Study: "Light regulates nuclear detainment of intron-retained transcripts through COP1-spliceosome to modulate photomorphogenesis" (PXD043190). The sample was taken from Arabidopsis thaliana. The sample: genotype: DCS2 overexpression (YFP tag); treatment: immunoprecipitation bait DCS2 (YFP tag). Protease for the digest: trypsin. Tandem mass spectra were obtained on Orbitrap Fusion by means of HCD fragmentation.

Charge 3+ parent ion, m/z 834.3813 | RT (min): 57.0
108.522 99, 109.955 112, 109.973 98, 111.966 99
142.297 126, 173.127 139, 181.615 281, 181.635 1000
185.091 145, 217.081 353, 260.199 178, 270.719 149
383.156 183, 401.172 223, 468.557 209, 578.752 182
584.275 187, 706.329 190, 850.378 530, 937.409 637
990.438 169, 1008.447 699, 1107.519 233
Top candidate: SETTADAAAATTTTTVASGSSDEDLK
Conf.: strong
Other contenders: none found
Chemical formula: C99H165N27O48; Calculated monoisotopic mass: 2500.1300 Da; Precursor error: -3.2 ppm; Backbone bonds with an ion: 8 of 25; Protein's organism: Arabidopsis thaliana
Fragment matches:
y10+	1008.447
y9+	937.409
y8+	850.378
b2+	217.081
y11+	1107.519
b4-H2O+	401.172
y6+	706.329
y2+	260.199
b11+	990.438